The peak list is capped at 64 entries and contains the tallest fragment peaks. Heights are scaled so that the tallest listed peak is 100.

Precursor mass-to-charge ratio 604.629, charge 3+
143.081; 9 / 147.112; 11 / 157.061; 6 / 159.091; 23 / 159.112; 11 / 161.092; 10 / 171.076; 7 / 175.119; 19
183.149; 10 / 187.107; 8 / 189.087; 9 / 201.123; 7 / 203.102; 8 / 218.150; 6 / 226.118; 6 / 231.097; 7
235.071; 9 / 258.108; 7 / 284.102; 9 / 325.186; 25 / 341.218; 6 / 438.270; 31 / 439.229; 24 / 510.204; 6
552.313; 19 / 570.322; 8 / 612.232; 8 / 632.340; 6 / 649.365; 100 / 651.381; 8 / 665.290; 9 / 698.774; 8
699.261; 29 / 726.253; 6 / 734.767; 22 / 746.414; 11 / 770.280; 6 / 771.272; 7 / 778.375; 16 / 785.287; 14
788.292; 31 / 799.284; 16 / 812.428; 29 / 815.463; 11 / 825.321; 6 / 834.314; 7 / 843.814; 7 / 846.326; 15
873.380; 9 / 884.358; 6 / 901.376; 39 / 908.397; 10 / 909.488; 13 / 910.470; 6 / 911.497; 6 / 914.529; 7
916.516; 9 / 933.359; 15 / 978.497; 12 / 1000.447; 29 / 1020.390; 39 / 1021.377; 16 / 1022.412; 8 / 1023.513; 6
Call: SNGNHYDIVYPITYR
Estimated confidence: very strong
Could also be: none found
Elemental formula: C82H118N22O25; Explained intensity: 40%; Bond coverage: 8 of 14; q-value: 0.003; From protein: ubiquitinyl hydrolase 1 (Otud4, A0ABK0LA32); Protein positions: 144-158
Fragment assignments:
y1+: 175.119
y3+: 439.229
y4+: 552.313
y5+: 649.365
y5++: 325.186
y6+: 812.428
y7+: 911.497
b5+: 510.204
b7+: 788.292
b8+: 901.376
b9+: 1000.447
y5-NH3+: 632.340
b7-H2O+: 770.280
b7-NH3+: 771.272
b8-NH3+: 884.358
a8+: 873.380

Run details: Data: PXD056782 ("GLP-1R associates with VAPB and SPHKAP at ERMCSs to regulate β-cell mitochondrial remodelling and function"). Species: Rattus norvegicus. Protein digestion was performed with trypsin. The measurements used Q Exactive as the mass spectrometer and HCD for fragmentation.